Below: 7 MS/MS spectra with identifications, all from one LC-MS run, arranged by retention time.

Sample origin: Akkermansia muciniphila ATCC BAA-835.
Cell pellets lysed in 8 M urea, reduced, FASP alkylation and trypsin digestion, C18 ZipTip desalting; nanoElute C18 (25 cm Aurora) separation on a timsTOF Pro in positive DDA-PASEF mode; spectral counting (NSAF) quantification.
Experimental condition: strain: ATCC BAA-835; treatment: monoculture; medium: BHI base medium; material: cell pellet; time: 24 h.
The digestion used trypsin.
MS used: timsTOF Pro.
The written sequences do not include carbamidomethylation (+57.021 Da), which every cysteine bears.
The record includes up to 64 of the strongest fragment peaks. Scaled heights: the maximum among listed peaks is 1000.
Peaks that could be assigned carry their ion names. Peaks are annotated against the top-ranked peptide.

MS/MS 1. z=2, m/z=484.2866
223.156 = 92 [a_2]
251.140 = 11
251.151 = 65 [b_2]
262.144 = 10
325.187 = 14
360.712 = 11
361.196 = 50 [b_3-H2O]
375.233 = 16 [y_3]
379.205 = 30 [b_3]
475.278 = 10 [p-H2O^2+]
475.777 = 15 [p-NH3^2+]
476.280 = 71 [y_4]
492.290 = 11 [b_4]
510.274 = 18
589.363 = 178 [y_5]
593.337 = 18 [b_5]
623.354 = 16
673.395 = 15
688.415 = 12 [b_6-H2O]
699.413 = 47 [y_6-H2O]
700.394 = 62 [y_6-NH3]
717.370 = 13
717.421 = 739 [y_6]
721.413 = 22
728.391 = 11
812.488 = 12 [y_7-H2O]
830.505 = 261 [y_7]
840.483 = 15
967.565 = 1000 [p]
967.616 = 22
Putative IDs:
- HIQLTLSR (high)
Share of listed intensity explained: 94%
Precursor neutral mass: 966.559 Da
Order not fixed by the main ion series: L6-R8

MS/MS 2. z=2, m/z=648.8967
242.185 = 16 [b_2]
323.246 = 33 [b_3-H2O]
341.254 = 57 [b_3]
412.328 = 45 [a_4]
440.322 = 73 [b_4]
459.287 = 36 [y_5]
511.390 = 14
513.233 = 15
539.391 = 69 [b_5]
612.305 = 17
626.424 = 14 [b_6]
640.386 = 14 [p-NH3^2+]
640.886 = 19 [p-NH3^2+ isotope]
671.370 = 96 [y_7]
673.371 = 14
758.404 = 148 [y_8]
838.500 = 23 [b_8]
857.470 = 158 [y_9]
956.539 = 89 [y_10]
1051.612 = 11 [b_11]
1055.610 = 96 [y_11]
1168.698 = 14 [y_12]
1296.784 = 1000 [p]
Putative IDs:
- KLVVVSPDVGGVK (high)
Share of listed intensity explained: 97%
Precursor neutral mass: 1295.779 Da
Order not fixed by the main ion series: P7-D8, V9-G11, V12-K13

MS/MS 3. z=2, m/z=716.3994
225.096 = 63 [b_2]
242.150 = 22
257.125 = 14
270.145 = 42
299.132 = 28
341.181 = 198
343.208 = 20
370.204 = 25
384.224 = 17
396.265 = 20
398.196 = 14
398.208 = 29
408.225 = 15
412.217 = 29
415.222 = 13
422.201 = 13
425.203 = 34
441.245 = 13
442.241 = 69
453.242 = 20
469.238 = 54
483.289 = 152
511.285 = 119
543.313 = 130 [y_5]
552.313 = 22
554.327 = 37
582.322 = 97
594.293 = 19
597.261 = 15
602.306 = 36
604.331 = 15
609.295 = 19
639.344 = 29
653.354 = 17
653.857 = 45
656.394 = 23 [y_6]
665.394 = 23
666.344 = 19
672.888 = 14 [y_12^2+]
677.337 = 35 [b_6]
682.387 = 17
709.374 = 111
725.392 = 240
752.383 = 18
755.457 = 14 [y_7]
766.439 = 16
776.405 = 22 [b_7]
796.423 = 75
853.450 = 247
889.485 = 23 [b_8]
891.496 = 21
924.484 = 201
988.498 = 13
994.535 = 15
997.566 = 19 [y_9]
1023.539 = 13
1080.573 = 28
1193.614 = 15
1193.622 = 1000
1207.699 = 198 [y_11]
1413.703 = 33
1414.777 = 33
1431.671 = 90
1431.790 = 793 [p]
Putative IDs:
- SHPINQVIPEGLK (fairly high)
Share of listed intensity explained: 27%
Precursor neutral mass: 1430.784 Da
Order not fixed by the main ion series: P3-I4, N5-Q6, P9-K13

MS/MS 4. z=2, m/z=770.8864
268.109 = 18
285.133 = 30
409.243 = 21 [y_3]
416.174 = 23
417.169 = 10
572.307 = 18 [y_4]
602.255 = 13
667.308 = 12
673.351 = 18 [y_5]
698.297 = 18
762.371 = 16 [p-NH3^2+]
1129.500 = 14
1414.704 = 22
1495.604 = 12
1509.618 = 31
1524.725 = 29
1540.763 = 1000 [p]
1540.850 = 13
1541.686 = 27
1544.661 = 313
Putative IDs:
- KYNVDTFTYYVK (fairly high)
Share of listed intensity explained: 65%
Precursor neutral mass: 1539.758 Da
Order not fixed by the main ion series: K1-F7, Y10-K12

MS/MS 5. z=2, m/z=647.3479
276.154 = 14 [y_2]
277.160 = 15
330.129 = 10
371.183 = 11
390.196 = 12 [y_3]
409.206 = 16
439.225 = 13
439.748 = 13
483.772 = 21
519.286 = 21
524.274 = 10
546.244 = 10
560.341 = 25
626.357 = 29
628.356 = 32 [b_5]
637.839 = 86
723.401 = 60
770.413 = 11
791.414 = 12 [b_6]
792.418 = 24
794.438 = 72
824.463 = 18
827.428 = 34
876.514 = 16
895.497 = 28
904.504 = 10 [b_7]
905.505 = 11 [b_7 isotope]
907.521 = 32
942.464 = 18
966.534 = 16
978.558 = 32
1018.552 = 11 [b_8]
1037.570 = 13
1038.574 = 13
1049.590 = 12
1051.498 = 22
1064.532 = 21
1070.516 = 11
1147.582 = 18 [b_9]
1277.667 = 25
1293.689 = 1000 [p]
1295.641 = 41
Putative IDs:
- RFPLNYLNEK (fairly high)
Share of listed intensity explained: 58%
Precursor neutral mass: 1292.681 Da
Order not fixed by the main ion series: R1-N5

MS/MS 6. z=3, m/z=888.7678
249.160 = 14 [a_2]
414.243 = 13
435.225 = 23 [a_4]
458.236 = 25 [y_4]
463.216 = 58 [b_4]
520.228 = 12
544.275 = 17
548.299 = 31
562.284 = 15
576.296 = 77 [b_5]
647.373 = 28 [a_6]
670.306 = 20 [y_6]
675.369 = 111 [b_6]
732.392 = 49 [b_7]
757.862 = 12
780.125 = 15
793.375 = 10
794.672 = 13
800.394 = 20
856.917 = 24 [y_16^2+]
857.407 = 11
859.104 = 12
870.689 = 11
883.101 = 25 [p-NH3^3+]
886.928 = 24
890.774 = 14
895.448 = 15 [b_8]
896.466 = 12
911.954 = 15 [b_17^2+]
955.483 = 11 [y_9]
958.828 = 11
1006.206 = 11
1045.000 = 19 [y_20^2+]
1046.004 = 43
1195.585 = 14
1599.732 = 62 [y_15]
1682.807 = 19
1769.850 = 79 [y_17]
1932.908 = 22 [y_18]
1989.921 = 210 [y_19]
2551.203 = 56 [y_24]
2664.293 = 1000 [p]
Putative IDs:
- IYGELVGYGISADAYHLTAPDPEGR (high)
Share of listed intensity explained: 85%
Precursor neutral mass: 2663.282 Da
Order not fixed by the main ion series: Y2-E4, S11-H16, T18-A19, P20-D21, P22-R25

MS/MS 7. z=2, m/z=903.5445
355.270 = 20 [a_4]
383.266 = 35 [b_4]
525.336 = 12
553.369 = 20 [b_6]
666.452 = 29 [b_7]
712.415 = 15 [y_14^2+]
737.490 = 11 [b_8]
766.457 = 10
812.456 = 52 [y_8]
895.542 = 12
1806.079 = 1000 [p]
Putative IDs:
- VIGLVALAEKPGLGEALR (fairly high)
Share of listed intensity explained: 97%
Precursor neutral mass: 1805.074 Da
Order not fixed by the main ion series: V1-L4, V5-A6, E9-K10, P11-R18